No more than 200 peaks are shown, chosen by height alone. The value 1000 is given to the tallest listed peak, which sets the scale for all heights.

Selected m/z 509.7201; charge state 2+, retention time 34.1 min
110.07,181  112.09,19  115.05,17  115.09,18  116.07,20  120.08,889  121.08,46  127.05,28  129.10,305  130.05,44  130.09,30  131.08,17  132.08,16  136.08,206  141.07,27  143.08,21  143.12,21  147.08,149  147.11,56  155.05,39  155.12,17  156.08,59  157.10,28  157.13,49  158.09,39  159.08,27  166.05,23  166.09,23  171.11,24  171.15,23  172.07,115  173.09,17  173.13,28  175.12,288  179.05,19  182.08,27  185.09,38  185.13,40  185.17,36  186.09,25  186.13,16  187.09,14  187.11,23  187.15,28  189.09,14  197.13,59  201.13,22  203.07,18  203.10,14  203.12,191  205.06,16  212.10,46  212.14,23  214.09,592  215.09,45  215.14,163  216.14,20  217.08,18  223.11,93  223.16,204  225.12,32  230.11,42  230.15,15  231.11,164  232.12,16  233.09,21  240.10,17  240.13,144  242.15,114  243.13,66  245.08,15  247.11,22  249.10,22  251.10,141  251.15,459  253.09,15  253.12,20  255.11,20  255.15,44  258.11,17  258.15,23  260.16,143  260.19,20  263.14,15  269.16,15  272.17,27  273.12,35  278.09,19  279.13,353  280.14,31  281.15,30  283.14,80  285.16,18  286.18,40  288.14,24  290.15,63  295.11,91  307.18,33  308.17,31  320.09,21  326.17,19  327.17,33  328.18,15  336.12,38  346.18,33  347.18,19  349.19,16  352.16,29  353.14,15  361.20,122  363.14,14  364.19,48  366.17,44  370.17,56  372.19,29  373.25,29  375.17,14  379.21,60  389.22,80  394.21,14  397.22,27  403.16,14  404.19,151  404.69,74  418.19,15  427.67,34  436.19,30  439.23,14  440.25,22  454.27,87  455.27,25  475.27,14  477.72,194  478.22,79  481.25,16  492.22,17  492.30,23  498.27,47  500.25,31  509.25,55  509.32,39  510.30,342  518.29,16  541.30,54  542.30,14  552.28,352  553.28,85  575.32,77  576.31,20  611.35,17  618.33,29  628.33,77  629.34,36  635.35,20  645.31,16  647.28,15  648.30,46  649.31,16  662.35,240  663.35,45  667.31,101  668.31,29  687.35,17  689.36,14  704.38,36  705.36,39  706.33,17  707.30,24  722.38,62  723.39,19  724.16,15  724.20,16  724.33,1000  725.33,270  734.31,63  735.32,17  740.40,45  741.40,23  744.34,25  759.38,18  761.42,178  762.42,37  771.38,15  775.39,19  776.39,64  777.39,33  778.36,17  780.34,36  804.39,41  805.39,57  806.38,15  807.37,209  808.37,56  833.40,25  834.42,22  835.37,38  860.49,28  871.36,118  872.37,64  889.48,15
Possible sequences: {"FM(+15.99)GDYVDR": 0.99}
Chemical formula: C44H63N11O15S; Theoretical neutral mass: 1017.4226 Da; Share of listed intensity explained: 37%; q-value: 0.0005; Cleavage: one end was not made by the enzyme
Assigned peaks:
112.09 → immonium R-NH3
120.08 → immonium F
121.08 → immonium F isotope
136.08 → immonium Y
158.09 → y(1)-NH3
175.12 → y(1)
231.11 → b(2)-CH4SO
232.12 → b(2)-CH4SO isotope
273.12 → y(2)-NH3
288.14 → b(3)-CH4SO
290.15 → y(2)
295.11 → b(2)
320.09 → int M(+15.99)GD
336.12 → int GDY
372.19 → y(3)-NH3
389.22 → y(3)
403.16 → b(4)-CH4SO
404.19 → y(7)-CH4SO 2+
404.69 → y(7)-CH4SO 2+ isotope
427.67 → y(7)-NH3 2+
436.19 → y(7) 2+
477.72 → parent-CH4SO 2+
478.22 → parent-CH4SO 2+ isotope
552.28 → y(4)
553.28 → y(4) isotope
667.31 → y(5)
668.31 → y(5) isotope
707.30 → y(6)-NH3
724.33 → y(6)
725.33 → y(6) isotope
807.37 → y(7)-CH4SO
808.37 → y(7)-CH4SO isotope
871.36 → y(7)
872.37 → y(7) isotope

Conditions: The sample was sourced from Danio rerio. Sample details: material: gut; genotype: wild type. Cleaved with trypsin. Fragmentation was carried out by HCD, with Orbitrap Exploris 480 as the instrument.